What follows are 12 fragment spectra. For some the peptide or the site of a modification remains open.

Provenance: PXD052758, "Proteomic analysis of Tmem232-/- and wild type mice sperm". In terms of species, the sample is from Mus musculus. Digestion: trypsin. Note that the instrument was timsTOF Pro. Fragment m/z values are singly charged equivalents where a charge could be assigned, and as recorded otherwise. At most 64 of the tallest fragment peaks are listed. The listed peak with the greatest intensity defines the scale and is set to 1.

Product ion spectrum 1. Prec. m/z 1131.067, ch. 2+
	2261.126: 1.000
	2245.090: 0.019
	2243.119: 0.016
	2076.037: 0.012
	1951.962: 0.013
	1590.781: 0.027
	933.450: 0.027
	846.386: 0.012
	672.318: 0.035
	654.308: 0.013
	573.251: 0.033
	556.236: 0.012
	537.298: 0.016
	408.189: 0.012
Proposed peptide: SVEQEVIQSQLSHC[Carbamidomethyl]VNLYK (0.90)
Monoisotopic mass: 2260.1158 Da
Intensity explained: 91%
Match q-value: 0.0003
Observed mass: 2260.119 Da
Peak labels:
y4	537.30
y7	933.45
b5	573.25
b6	672.32
b17	1951.96
b6-18	654.31
precursor	2261.13

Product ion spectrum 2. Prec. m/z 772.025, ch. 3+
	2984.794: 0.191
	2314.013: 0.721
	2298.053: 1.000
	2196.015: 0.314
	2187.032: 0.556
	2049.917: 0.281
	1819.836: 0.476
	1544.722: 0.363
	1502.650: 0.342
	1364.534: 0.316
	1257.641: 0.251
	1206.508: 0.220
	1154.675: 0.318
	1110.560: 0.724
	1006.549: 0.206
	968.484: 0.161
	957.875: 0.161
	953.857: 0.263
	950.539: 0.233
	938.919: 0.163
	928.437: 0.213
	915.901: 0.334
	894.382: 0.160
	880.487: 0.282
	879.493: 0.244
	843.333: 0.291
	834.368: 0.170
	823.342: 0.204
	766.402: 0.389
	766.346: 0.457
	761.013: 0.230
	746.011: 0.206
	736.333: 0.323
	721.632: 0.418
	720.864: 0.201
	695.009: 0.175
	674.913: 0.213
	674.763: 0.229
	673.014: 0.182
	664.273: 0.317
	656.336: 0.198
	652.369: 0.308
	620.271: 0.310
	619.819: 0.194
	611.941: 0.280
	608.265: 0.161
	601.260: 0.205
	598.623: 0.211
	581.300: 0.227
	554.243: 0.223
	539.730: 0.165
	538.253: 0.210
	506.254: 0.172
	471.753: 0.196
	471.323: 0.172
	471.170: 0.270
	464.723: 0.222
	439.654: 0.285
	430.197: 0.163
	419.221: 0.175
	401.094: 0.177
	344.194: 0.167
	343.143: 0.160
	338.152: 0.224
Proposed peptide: QHQTMMHYFC[Carbamidomethyl]ALNTLQYK (0.99)
Monoisotopic mass: 2313.0493 Da
Intensity explained: 25%
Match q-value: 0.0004
Observed mass: 2313.053 Da
Peak labels:
y5	652.37
y6	766.40
y7	879.49
y8	950.54
y9	1110.56
y10	1257.64
y14	1819.84
b7	894.38
b10	1364.53
b15(2+)	938.92
b5-18	608.27
b13-17(2+)	823.34
precursor-17(3+)	766.35
int. YFC[Carbamidomethyl]	471.17

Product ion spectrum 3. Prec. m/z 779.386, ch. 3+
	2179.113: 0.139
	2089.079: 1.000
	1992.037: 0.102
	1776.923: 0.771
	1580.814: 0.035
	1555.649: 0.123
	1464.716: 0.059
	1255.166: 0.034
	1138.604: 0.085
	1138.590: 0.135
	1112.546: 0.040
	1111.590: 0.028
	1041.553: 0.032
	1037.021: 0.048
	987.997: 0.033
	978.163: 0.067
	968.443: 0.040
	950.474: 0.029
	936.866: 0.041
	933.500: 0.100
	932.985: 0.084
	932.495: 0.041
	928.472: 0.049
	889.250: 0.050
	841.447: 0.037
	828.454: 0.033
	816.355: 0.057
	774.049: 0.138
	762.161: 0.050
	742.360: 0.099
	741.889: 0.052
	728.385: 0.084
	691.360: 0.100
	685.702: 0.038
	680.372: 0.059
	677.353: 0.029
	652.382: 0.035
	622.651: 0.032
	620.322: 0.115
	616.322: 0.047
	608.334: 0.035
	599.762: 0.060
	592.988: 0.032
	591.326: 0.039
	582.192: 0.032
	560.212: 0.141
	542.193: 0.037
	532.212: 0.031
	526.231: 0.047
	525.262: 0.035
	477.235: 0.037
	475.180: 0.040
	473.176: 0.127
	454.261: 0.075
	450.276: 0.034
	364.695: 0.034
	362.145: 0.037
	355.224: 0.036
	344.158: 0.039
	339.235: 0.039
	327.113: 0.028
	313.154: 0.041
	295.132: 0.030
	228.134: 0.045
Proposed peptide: C[Carbamidomethyl]SPQSPVVAGNTPSQVHLNSTR (0.90)
Monoisotopic mass: 2335.1339 Da
Intensity explained: 53%
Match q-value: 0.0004
Observed mass: 2335.136 Da
Peak labels:
y4	477.24
y9	1041.55
y10	1138.59
y11(2+)	620.32
y12(2+)	677.35
y15	1580.81
y17	1776.92
y18(2+)	932.50
y19	1992.04
y20	2089.08
b4	473.18
b5	560.21
y14-17	1464.72
y19-17(2+)	988.00
b3-18	327.11
b5-18	542.19
int. QV	228.13
int. AGNT	344.16

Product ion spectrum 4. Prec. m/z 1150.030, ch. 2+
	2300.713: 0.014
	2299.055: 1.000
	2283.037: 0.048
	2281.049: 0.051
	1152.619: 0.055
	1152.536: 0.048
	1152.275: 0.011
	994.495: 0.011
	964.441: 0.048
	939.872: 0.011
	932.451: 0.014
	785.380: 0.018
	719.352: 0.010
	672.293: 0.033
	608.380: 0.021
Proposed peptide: EEIYHIFC[Carbamidomethyl]GIQSLC[Carbamidomethyl]C[Carbamidomethyl]LEK (0.60)
Observed mass: 2298.045 Da
Peak labels:
y15(2+)	964.44
b5	672.29
b6	785.38
b7	932.45
precursor	2299.06

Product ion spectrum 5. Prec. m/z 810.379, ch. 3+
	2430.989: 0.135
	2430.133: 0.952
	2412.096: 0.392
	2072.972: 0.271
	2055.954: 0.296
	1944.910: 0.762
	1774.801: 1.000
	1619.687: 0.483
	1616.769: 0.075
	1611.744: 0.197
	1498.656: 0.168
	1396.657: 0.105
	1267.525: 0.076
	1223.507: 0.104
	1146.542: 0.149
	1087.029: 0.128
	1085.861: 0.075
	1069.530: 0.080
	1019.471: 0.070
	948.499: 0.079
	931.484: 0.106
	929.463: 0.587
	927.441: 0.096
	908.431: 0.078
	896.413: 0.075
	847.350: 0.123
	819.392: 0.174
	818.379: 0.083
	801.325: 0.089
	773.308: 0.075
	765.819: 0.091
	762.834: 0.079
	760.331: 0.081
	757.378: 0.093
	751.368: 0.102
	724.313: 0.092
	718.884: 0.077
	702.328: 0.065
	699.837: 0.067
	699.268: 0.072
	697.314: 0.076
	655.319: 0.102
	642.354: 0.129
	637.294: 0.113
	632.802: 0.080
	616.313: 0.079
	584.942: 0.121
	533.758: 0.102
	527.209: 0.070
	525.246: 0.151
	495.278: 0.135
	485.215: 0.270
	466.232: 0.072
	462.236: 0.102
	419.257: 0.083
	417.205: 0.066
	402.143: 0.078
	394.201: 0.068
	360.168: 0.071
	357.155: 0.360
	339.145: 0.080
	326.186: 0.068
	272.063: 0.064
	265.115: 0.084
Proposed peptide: C[Carbamidomethyl]PVQGLYLC[Carbamidomethyl]GSGAHPGGGVMGAAGR (0.90)
Monoisotopic mass: 2428.1198 Da
Intensity explained: 45%
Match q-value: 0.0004
Observed mass: 2428.115 Da
Peak labels:
y11	929.46
y12(2+)	533.76
y17	1498.66
y18	1611.74
y19	1774.80
y21	1944.91
y22	2072.97
b3	357.16
b4	485.22
b6	655.32
b7	818.38
b8	931.48
b21	2055.95
y12-17(2+)	525.25
y15-17(2+)	632.80
b3-18	339.15
b21-18(2+)	1019.47
int. QGLY	462.24

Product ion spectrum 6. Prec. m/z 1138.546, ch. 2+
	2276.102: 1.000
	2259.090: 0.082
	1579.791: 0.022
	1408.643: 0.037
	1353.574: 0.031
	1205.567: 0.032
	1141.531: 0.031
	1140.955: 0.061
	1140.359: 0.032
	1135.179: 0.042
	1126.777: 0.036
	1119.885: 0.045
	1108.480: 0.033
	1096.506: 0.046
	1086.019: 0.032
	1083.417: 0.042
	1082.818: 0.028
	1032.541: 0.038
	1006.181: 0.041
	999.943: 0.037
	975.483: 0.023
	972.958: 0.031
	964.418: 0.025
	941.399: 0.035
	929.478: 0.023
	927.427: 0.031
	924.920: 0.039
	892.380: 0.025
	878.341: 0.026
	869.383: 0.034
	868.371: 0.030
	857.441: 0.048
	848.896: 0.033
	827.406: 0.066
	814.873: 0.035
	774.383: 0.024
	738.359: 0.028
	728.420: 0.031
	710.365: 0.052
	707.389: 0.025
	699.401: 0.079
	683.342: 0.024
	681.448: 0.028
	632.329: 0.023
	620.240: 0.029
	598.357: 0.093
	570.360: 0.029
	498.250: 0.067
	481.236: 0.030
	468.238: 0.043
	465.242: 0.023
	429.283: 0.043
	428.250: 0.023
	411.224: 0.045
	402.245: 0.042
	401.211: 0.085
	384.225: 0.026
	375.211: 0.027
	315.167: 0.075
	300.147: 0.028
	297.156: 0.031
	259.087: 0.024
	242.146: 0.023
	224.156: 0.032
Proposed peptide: NSLLGLEEESETFESISTYK (0.90)
Monoisotopic mass: 2275.0744 Da
Intensity explained: 18%
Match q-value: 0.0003
Observed mass: 2275.077 Da
Peak labels:
y3	411.22
y4	498.25
y7	827.41
y16(2+)	924.92
b3	315.17
b4	428.25
b6	598.36
y4-17	481.24
y17-17(2+)	972.96
b3-18	297.16
b5-17	468.24
b7-17	710.37
a6	570.36

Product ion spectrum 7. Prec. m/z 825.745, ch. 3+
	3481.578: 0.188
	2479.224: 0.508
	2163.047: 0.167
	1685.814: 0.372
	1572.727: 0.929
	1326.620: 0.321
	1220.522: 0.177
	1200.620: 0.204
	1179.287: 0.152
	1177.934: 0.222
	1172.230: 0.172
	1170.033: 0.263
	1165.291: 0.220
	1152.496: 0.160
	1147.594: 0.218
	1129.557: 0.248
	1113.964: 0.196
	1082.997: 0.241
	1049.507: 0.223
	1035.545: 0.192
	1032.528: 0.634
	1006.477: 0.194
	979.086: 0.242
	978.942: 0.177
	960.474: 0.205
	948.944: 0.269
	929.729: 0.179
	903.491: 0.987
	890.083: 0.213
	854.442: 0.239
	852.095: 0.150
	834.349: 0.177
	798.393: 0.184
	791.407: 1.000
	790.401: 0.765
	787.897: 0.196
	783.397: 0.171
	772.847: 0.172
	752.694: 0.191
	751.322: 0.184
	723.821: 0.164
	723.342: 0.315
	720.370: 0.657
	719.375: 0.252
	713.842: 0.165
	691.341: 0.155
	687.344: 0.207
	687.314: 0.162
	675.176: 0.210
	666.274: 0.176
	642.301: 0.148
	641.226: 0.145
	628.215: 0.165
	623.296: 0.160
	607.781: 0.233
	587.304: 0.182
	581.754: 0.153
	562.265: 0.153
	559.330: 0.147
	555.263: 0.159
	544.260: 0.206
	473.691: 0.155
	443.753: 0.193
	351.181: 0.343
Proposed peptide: ALKPPC[Carbamidomethyl]DLSM[Oxidation]QSVEIAGTTDGIR (0.90)
Monoisotopic mass: 2474.2145 Da
Intensity explained: 32%
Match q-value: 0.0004
Observed mass: 2474.213 Da
Peak labels:
y7	719.38
y8	790.40
y9	903.49
y10	1032.53
y20	2163.05
b10	1129.56
b14	1572.73
b15	1685.81
y7-18(2+)	351.18
y12-18	1200.62
b12-18	1326.62
b13-17(2+)	713.84

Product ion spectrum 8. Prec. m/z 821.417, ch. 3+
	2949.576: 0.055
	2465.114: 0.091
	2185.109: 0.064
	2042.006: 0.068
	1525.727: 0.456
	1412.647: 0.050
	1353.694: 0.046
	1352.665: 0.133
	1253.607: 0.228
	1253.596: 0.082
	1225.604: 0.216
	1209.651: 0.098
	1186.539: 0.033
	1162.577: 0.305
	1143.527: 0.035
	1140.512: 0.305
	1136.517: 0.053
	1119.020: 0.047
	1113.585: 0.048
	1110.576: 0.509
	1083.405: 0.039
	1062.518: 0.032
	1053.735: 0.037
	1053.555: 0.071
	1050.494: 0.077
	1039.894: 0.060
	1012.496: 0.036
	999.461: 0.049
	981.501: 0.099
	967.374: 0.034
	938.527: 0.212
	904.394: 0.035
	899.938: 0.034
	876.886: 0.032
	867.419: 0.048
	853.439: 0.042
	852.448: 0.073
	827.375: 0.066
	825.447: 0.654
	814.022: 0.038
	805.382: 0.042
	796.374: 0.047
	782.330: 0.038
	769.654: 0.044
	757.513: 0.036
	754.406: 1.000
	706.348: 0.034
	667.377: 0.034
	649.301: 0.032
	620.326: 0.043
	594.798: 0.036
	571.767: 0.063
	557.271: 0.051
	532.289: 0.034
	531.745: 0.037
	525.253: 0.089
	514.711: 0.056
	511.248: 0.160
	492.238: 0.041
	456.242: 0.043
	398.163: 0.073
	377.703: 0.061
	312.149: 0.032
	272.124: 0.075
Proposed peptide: LALVHDMAEC[Carbamidomethyl]IVGDIAPADNIPK (0.90)
Monoisotopic mass: 2461.2345 Da
Intensity explained: 55%
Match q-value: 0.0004
Observed mass: 2461.229 Da
Peak labels:
y7	754.41
y7(2+)	377.70
y8	825.45
y9	938.53
y10	1053.56
y11	1110.58
y12	1209.65
b10	1140.51
b11	1253.61
b12	1352.67
a11	1225.60
int. VGD	272.12
int. PADN	398.16
int. PADNI	511.25

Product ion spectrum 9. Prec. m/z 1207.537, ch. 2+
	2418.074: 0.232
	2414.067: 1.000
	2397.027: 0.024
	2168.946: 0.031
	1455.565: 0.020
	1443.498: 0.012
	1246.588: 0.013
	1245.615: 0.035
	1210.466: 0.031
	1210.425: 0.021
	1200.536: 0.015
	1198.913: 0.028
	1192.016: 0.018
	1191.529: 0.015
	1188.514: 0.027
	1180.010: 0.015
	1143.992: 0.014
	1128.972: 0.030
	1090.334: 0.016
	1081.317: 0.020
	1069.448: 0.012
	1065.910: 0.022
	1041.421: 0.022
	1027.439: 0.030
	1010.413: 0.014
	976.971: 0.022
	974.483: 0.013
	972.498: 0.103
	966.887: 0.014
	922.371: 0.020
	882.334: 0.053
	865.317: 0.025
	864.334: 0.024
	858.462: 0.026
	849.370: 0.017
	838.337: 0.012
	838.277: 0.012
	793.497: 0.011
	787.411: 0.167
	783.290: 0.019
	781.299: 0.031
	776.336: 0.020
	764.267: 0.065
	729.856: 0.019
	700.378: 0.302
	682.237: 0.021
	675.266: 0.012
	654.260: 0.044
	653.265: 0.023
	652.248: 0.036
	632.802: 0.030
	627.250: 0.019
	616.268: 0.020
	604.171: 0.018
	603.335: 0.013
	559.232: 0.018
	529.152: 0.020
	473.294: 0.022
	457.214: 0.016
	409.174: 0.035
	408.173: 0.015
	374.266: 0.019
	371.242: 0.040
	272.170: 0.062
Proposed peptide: VFC[Carbamidomethyl]NMETGETC[Carbamidomethyl]INASPMTVPR (0.99)
Monoisotopic mass: 2413.0535 Da
Intensity explained: 62%
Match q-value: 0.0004
Observed mass: 2413.059 Da
Peak labels:
y2	272.17
y3	371.24
y5	603.34
y6	700.38
y7	787.41
y8	858.46
y9	972.50
y11	1245.62
b5	652.25
b6	781.30
b7	882.33
b6-17	764.27
b7-18	864.33
b7-17	865.32
precursor	2414.07

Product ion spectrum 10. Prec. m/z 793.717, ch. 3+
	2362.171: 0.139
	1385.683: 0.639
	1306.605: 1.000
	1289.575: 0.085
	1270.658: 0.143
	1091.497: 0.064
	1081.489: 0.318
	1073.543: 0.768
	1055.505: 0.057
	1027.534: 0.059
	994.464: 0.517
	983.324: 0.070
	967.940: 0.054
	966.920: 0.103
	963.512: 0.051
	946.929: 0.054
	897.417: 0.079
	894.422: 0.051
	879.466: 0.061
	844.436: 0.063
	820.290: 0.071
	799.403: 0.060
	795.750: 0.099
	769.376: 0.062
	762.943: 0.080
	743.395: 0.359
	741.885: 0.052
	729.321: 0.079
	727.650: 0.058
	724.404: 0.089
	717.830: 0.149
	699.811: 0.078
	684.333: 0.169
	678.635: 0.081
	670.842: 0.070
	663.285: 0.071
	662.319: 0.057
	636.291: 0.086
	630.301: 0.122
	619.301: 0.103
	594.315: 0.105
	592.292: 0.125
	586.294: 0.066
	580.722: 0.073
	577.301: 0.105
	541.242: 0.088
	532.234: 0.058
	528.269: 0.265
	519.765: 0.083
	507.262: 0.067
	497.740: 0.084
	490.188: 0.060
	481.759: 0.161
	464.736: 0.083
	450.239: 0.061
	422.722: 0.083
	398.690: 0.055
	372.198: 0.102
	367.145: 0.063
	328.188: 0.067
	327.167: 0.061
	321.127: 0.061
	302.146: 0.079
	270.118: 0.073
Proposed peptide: HGHQGLLTTQPQSPMSSSTTQR (0.90)
Monoisotopic mass: 2378.1397 Da
Intensity explained: 65%
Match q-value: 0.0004
Observed mass: 2378.129 Da
Peak labels:
y5	592.29
y8	897.42
y9	994.46
y9(2+)	497.74
y10	1081.49
y10(2+)	541.24
y12	1306.61
y13(2+)	717.83
b6	630.30
b7	743.40
b7(2+)	372.20
b8	844.44
b8(2+)	422.72
b10	1073.54
b13	1385.68
b14(2+)	741.89
b17(2+)	894.42
y6-17	662.32
y10-18(2+)	532.23
y12-17	1289.58
b9-17(2+)	464.74
b10-18(2+)	528.27
b11-17(2+)	577.30
b13-18(2+)	684.33
int. TQP	327.17

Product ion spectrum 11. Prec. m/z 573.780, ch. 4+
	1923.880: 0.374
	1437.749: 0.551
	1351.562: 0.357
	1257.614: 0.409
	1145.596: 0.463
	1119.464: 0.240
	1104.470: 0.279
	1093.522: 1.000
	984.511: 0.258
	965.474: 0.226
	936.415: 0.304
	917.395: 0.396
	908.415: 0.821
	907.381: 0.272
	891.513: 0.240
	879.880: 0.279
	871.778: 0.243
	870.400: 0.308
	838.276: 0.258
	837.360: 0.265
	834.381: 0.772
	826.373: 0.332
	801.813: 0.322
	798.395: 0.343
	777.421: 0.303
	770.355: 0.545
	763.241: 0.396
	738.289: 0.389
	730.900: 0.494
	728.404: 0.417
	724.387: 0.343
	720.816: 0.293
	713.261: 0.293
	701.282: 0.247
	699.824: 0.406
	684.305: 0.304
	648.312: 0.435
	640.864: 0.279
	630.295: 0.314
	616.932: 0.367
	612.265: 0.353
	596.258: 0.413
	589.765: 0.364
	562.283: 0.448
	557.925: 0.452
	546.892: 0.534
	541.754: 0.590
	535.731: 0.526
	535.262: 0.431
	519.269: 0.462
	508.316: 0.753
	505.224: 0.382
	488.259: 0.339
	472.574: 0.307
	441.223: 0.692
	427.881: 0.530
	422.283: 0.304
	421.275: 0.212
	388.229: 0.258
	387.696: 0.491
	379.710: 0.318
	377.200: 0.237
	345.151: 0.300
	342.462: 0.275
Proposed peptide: LPPIISEDGNYSVHQNSHER (0.90)
Monoisotopic mass: 2291.0931 Da
Intensity explained: 12%
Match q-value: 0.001
Observed mass: 2291.091 Da
Peak labels:
y3	441.22
y6	770.36
y9	1093.52
y15(2+)	879.88
y16(2+)	936.42
b4	421.28

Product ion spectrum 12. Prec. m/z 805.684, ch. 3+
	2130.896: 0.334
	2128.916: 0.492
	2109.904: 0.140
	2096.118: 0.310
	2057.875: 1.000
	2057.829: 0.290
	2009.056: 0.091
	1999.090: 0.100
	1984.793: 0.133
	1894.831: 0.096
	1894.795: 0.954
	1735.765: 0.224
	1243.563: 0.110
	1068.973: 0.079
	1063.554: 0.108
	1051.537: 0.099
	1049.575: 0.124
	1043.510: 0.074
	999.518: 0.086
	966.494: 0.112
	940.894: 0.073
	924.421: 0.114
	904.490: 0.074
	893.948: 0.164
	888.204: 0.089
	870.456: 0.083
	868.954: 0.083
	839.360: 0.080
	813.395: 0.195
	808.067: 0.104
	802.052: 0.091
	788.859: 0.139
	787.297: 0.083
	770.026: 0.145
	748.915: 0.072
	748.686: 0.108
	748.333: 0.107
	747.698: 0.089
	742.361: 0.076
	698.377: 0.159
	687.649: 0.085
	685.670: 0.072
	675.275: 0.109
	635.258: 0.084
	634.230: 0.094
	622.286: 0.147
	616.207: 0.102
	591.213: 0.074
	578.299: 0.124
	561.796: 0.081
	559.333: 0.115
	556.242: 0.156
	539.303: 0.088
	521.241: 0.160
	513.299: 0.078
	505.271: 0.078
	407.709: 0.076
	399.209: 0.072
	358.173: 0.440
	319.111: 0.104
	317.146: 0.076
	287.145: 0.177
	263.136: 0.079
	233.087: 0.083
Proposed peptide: [Acetyl]-MIAYC[Carbamidomethyl]GTTTMSDDIDWLHSR (0.90)
Monoisotopic mass: 2414.0341 Da
Intensity explained: 41%
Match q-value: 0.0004
Observed mass: 2414.030 Da
Peak labels:
y3	399.21
y5	698.38
y6	813.40
y10	1243.56
y10(2+)	622.29
y13(2+)	788.86
y16	1894.80
y17	2057.88
y18	2128.92
b2	287.15
b3	358.17
b4	521.24